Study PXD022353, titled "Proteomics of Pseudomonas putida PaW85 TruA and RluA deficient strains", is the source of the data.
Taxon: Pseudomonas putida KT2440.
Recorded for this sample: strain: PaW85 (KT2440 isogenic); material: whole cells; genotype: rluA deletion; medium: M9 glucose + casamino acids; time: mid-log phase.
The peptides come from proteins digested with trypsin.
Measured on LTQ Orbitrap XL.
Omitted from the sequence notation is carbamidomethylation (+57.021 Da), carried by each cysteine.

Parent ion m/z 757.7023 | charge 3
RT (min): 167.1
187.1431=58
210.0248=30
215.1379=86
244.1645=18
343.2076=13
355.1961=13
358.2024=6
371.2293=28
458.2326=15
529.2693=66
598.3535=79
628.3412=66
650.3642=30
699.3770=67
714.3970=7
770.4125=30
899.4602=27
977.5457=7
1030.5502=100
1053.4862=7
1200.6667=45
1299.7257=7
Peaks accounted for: 343.2076 y3, 458.2326 y4, 529.2693 y5, 628.3412 y6, 699.3770 y7, 770.4125 y8, 899.4602 y9, 1053.4862 b10
Possible peptides:
- LACALHGQMATFAEAAVADRPA (90%)
Mods: only the fixed ones
Calculated monoisotopic mass: 2270.0936 Da
Explained intensity: 36%
Taxon: Pseudomonas putida
Precursor neutral mass: 2270.085 Da